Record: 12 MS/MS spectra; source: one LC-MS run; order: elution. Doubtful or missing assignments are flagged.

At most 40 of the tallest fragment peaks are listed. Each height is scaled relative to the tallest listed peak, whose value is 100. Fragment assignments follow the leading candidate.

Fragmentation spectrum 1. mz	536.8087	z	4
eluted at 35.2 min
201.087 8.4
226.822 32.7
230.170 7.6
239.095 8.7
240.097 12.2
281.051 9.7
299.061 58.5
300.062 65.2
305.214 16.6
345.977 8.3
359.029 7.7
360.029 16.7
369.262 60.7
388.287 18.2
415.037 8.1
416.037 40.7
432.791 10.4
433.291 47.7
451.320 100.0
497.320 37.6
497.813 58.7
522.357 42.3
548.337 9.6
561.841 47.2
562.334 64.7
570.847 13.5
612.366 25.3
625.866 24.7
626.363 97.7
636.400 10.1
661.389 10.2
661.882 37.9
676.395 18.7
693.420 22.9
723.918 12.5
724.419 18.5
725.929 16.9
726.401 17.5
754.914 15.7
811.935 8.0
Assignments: y1 = 451.320; b5^2+ = 626.363; b4^2+ = 562.334; b1^2+ = 369.262; b3^2+ = 497.813; b2^2+ = 433.291; y2 = 522.357; b6^2+ = 661.882; y4 = 693.420; y4-17 = 676.395; b7^2+ = 726.401; intact tag = 305.214; b8^2+ = 754.914; y3 = 636.400; int AE = 201.087; b9^2+ = 811.935
Interpretation: [TMTpro]-K[TMTpro]QQ[Deamidated]EQAEGNAK[TMTpro]
Confidence in the match: low, 50%
Not ruled out: [TMTpro]-K[TMTpro]QQEQ[Deamidated]AEGNAK[TMTpro] [low, 45%]
From protein: Peptidyl-prolyl cis-trans isomerase (fkpA, Q6MK44); Location: 90-100

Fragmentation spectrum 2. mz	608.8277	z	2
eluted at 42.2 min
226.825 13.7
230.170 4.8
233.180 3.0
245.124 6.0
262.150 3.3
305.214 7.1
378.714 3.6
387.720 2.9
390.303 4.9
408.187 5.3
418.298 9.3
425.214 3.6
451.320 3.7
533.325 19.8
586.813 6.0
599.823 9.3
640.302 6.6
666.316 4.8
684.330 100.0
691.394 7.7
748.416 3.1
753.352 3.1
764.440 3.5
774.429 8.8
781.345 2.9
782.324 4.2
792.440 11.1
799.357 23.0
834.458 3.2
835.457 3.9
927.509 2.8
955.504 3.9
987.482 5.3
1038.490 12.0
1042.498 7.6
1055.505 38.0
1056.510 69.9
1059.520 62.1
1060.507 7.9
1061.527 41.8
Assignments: y6 = 684.330; y7 = 799.357; b2 = 533.325; b5 = 792.440; parent-18^2+ = 599.823; b1 = 418.298; b5-18 = 774.429; b4 = 691.394; intact tag = 305.214; y2-17 = 245.124; y3-17 = 408.187; a1 = 390.303; y6-18 = 666.316; y7-17 = 782.324; b6 = 955.504; y3 = 425.214; y2 = 262.150; y7-18 = 781.345; a6 = 927.509
Interpretation: [TMTpro]-LN[Deamidated]GTTYSR
Confidence in the match: high, 99%
Chemical formula: C46[13C]7H86N12[15N]2O18; Calculated monoisotopic mass: 1215.6420 Da; From protein: Large ribosomal subunit protein bL20 (rplT, Q6MMK3); Location: 71-78

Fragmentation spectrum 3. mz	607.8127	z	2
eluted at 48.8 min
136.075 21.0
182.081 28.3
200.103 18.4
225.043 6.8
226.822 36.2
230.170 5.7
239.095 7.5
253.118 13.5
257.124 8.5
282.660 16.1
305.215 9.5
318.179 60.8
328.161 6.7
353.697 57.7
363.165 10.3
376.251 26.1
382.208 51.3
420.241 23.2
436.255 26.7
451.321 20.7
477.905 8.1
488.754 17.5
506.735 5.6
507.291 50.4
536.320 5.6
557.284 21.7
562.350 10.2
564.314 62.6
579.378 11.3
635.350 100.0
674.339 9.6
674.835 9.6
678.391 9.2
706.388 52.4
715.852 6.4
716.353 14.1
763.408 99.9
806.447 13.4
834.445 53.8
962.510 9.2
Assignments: b3 = 635.350; b5 = 763.408; b2 = 564.314; b6 = 834.445; b4 = 706.388; y1 = 182.081; b1 = 436.255; immonium Y = 136.075; int QA = 200.103; y2 = 253.118; a6 = 806.447; y3-18 = 363.165; intact tag = 305.215; a4 = 678.391; b7 = 962.510; int GAQ = 257.124; int QAAG = 328.161; a2 = 536.320
Interpretation: [TMTpro]-MQAAGAQAY
Confidence in the match: high, 99%
Chemical formula: C46[13C]7H84N12[15N]2O16S; Calculated monoisotopic mass: 1213.6086 Da; Specificity: one end was not made by the enzyme

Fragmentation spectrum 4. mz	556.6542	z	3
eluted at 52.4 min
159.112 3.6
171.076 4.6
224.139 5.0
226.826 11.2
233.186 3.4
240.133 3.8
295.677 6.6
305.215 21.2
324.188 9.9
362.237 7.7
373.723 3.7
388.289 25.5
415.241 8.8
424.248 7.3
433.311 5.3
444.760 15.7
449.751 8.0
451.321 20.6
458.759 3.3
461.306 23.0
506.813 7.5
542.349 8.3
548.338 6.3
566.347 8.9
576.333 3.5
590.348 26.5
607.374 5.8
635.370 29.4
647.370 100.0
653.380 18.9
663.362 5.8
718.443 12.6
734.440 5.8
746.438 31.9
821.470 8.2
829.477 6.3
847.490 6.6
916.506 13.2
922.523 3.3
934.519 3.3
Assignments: b4 = 647.370; b5 = 746.438; y3 = 635.370; b3 = 590.348; b2 = 461.306; intact tag = 305.215; y1 = 451.321; b7-18 = 916.506; a5 = 718.443; y2 = 566.347; y5 = 821.470; b1 = 362.237; b6 = 847.490; b6-18 = 829.477; y2-18 = 548.338; y4 = 734.440; a2 = 433.311; b7 = 934.519; y6 = 922.523
Interpretation: [TMTpro]-GVEGVTSVS[Dehydrated]DK[TMTpro]
Confidence in the match: low, 40%
Not ruled out: [TMTpro]-GVEGVTS[Dehydrated]VSDK[TMTpro] [very low, 25%]; [TMTpro]-GVEGVTSVSD[Dehydrated]K[TMTpro] [very low, 15%]

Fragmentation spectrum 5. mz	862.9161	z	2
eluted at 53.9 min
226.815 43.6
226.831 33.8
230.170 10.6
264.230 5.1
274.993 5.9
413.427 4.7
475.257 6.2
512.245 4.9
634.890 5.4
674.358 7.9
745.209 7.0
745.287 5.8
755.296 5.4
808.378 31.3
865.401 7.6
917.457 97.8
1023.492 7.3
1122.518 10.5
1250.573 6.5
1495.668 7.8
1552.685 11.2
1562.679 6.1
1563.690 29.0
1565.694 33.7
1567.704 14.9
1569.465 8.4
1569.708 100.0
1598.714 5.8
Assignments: y9 = 917.457; b5 = 808.378; b8 = 1122.518; y7 = 674.358; b6 = 865.401; b9 = 1250.573; y5 = 475.257
Interpretation: [TMTpro]-D[Dehydrated]GYADGWAQAGTAR
Confidence in the match: very low, 20%
Not ruled out: [TMTpro]-DGYAD[Dehydrated]GWAQAGTAR [very low, 20%]

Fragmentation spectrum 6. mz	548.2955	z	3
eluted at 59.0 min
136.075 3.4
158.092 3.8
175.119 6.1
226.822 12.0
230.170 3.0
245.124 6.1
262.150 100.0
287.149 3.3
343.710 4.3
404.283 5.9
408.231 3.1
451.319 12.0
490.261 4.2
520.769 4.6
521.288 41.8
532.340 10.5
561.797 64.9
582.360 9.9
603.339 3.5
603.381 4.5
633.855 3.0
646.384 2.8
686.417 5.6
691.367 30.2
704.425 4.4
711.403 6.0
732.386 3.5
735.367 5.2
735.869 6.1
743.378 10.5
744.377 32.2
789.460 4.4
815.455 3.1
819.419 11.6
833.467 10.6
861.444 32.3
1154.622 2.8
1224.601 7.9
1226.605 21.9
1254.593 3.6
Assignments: y2 = 262.150; y9^2+ = 561.797; b2 = 521.288; b9^2+ = 691.367; y7 = 819.419; y1 = 175.119; y2-17 = 245.124; b6^2+ = 520.769; y4 = 490.261; y1-17 = 158.092; y6 = 732.386; y5 = 603.339; b8^2+ = 633.855
Interpretation: [TMTpro]-TDFRSELLDSR
Confidence in the match: high, 99%
Chemical formula: C64[13C]7H116N18[15N]2O24; Calculated monoisotopic mass: 1641.8647 Da; Specificity: one end was not made by the enzyme

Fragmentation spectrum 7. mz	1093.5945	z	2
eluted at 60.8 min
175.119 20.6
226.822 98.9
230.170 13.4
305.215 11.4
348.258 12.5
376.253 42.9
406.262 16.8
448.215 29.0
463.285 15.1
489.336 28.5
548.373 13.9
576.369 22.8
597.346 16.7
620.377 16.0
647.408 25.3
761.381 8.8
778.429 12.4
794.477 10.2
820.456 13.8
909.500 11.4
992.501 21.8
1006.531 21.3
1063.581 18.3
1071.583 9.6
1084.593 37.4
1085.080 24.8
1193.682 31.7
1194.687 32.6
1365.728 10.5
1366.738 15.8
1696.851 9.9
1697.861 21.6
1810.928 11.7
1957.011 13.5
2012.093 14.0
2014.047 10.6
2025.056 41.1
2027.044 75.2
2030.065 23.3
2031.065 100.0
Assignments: b1 = 376.253; y8 isotope = 1194.687; y8 = 1193.682; y4 = 448.215; b2 = 489.336; b7 = 992.501; y13 isotope = 1697.861; y1 = 175.119; y8^2+ = 597.346; b3 = 620.377; y10 isotope = 1366.738; b5 = 820.456; a1 = 348.258; intact tag = 305.215; y10 = 1365.728; y13 = 1696.851; y7 = 761.381
Interpretation: [TMTpro]-ALMAEGDK[TMTpro]AIEGTDR picked at isotope +1
Confidence in the match: high, 99%
Chemical formula: C80[13C]14H159N21[15N]4O31S; Calculated monoisotopic mass: 2184.1706 Da

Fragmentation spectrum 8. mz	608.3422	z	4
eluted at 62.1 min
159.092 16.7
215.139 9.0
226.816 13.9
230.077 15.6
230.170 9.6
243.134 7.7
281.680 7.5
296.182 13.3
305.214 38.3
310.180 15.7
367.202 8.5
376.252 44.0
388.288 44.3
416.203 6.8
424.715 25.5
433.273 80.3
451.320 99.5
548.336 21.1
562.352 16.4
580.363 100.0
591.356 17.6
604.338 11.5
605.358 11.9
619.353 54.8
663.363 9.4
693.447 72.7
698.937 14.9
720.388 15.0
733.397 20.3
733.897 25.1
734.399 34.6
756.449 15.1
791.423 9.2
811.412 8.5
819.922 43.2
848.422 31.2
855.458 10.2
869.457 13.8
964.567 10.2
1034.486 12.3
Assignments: y2 = 580.363; y1 = 451.320; b2 = 433.273; y3 = 693.447; b3 = 619.353; b1 = 376.252; b10^2+ = 819.922; intact tag = 305.214; int DADK[TMTpro] = 734.399; b5 = 848.422; b8^2+ = 733.897; int DK[TMTpro] = 548.336; b4 = 733.397; a3 = 591.356; immonium W = 159.092; y2-18 = 562.352; int ND = 230.077; y8^2+ = 756.449; int DK[TMTpro]N[Deamidated]G = 720.388; y7^2+ = 698.937; b11^2+ = 869.457; b7 = 1034.486; int K[TMTpro]N[Deamidated]G = 605.358; y6 = 964.567; int DK[TMTpro]N[Deamidated] = 663.363; int LE-28 = 215.139; b10-17^2+ = 811.412; int LE = 243.134; y2-18^2+ = 281.680
Interpretation: [TMTpro]-AGWNDADK[TMTpro]N[Deamidated]GVLEK[TMTpro]
Confidence in the match: fairly high, 95%
Chemical formula: C89[13C]21H175N21[15N]6O33; Calculated monoisotopic mass: 2429.3372 Da; From protein: ABC-type Dipeptide transport protein, periplasmic (dppA, Q6MQU9); Location: 359-372

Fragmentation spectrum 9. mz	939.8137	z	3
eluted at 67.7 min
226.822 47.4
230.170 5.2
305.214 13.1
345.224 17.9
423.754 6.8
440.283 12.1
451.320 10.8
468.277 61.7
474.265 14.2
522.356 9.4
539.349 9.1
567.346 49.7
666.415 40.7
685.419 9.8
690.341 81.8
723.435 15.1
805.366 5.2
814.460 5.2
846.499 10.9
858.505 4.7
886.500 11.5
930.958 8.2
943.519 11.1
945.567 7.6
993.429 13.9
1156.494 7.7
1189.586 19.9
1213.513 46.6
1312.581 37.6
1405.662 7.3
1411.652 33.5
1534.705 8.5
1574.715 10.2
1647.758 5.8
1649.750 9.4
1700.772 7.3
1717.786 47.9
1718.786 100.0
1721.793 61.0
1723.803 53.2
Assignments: intact tag = 305.214; b5 = 846.499; y1 = 451.320; y3 = 685.419; y2 = 522.356; b6 = 945.567; y4 = 814.460
Interpretation: [TMTpro]-TLQQAVQSGEYSDYQEYAK[TMTpro] picked at isotope +1
Confidence in the match: medium, 80%

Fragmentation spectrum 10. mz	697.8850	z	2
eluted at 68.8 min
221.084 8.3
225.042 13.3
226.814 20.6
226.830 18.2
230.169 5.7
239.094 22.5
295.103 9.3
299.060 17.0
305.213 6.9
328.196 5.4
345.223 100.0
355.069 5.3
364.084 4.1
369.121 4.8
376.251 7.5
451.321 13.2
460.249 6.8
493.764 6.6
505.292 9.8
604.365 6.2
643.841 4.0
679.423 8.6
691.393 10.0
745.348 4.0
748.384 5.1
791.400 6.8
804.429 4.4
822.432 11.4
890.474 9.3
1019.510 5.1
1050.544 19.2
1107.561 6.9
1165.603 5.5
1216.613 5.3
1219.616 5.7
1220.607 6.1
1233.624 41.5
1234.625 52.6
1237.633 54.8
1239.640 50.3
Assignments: y3 = 345.223; b7 = 1050.544; b5 = 822.432; b4 = 691.393; b2 = 505.292; y8 = 890.474; b1 = 376.251; intact tag = 305.213; b8 = 1107.561; y4 = 460.249; y7 = 791.400; b3 = 604.365; y3-17 = 328.196; y9 = 1019.510; b5-18 = 804.429
Interpretation: [TMTpro]-AQ[Deamidated]VSMLDGIR
Confidence in the match: high, 99%
Chemical formula: C53[13C]7H104N14[15N]2O19S; Calculated monoisotopic mass: 1393.7560 Da; From protein: Ribosome-recycling factor (frr, P61302); Location: 33-42

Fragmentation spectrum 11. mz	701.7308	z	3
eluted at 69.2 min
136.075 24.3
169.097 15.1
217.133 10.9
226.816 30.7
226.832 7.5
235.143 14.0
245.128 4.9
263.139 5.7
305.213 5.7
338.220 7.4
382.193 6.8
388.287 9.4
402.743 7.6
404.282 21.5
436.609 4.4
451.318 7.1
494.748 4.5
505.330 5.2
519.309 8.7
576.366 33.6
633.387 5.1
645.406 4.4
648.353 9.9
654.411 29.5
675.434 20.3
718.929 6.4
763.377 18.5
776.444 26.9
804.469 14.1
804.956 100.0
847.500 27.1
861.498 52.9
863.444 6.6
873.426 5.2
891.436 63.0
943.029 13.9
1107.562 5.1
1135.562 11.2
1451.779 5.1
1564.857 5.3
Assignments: b10^2+ = 804.956; b11^2+ = 861.498; b3 = 576.366; b7^2+ = 654.411; b9^2+ = 776.444; immonium Y = 136.075; b1 = 404.282; b4 = 675.434; int YV-28 = 235.143; b12^2+ = 943.029; y3 = 382.193; b8^2+ = 718.929; int YV = 263.139; intact tag = 305.213; b2 = 505.330; int EAK[TMTpro] = 633.387; b7-18^2+ = 645.406
Interpretation: [TMTpro]-VTAVEAK[TMTpro]EDGIYVT
Confidence in the match: high, 99%
Chemical formula: C82[13C]14H157N17[15N]4O30; Calculated monoisotopic mass: 2102.1756 Da; Specificity: one end was not made by the enzyme

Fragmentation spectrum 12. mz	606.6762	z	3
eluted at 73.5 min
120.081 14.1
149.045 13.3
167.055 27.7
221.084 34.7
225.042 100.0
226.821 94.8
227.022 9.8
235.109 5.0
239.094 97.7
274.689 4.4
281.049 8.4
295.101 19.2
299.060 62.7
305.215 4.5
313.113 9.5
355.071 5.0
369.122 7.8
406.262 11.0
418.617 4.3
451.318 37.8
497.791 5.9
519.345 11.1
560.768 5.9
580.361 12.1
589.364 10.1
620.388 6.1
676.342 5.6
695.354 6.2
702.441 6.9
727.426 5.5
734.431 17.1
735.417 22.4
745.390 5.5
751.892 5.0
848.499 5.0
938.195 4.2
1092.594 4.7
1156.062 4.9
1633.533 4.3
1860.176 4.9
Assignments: y1 = 451.318; b4 = 735.417; immonium F = 120.081; y2 = 580.361; b2 = 519.345; b1 = 406.262; b3 = 620.388; y3 = 727.426; b5 = 848.499; intact tag = 305.215
Interpretation: [TMTpro]-TITN[Deamidated]LQDFEK[TMTpro]
Confidence in the match: fairly high, 90%
Chemical formula: C69[13C]14H134N14[15N]4O26; Calculated monoisotopic mass: 1817.0068 Da; From protein: Proline--tRNA ligase (proS, Q6MIW2); Location: 425-434

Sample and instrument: Proteolysis: trypsin. Instrument used: Orbitrap Fusion Lumos.